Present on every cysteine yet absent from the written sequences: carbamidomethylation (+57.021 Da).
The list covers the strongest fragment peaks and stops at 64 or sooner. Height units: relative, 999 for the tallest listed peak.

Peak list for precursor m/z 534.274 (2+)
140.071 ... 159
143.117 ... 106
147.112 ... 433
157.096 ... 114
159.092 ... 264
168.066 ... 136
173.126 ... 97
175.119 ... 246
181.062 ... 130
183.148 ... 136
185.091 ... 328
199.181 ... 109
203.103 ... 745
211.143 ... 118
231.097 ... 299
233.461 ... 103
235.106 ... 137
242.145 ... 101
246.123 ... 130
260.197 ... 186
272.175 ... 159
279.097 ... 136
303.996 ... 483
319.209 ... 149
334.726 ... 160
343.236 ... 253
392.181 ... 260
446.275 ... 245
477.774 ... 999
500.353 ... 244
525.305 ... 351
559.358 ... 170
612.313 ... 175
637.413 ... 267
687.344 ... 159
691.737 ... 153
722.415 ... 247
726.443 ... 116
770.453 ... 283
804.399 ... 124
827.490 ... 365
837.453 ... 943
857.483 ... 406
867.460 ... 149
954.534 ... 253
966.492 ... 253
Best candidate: TEDYLWLK, 0.99
Mods: none
Chemical formula: C51H74N10O15
Explained intensity: 35%
Cleavages seen: 7 of 7
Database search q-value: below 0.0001
Protein: Nuclear pore complex protein Nup93 (NUP93, A5PJZ5)
Position in protein: 410-417
Neutral mass: 1066.533 Da
Ion assignments: y1 at 147.112 | y2 at 260.197 | y3 at 446.275 | y4 at 559.358 | y5 at 722.415 | y6 at 837.453 | y7 at 966.492 | b2 at 231.097 | a2 at 203.103 | int(DYL) at 392.181 | W immonium at 159.092
Probable second peptide in the scan: IPSWQIPVK/2 at m/z 534.32, with b2 at 211.143 | y3 at 343.236 | b5 at 612.313 | y6 at 770.453 | y7 at 857.483 | y8 at 954.534

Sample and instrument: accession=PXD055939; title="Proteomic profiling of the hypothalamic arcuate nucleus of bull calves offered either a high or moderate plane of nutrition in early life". The sample derives from Bos taurus. The sample: material: hypothalamic arcuate nucleus. The peptides result from digestion with trypsin. Peptides were fragmented with HCD and the spectra were recorded on Q Exactive HF.